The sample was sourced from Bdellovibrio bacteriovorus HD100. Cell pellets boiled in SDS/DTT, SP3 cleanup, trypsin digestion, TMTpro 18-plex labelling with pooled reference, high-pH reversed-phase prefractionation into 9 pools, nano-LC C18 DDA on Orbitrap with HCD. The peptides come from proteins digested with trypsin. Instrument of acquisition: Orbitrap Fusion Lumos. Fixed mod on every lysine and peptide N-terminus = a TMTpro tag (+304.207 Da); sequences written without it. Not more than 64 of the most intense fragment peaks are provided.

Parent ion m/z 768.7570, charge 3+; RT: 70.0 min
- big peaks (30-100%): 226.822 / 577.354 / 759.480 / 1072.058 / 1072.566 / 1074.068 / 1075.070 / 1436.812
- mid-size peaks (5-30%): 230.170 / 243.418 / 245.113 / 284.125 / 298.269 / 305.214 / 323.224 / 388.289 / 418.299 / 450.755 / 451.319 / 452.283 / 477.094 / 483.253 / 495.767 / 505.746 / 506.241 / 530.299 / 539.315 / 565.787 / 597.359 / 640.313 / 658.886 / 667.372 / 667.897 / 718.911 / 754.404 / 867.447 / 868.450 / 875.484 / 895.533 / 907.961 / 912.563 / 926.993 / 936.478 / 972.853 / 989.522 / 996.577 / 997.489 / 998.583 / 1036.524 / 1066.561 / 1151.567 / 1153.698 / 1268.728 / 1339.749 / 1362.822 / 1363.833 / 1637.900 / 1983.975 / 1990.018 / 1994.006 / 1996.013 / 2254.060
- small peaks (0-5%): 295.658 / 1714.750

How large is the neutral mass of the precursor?
2303.249 Da, the result of (m/z minus 1.00728) times 3.

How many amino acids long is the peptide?
16 residues in total.

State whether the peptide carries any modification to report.
None to report.

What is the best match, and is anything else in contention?
- FSQSNPADGALSAFRK 0.99

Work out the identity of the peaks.
int PAD = 284.13, whole tag = 305.21, y1 = 451.32, b1 = 452.28, b2 = 539.32, y8^2 = 577.35, b3 = 667.37, y11^2 = 718.91, b4 = 754.40, b5 = 868.45, y5-17 = 895.53, y5 = 912.56, y15^2 = 926.99, b7 = 1036.52, b8 = 1151.57, y8 = 1153.70, y9 = 1268.73, y10 = 1339.75, y11 = 1436.81, y13 = 1637.90

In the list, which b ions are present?
b1, b2, b3, b4, b5, b7 and b8.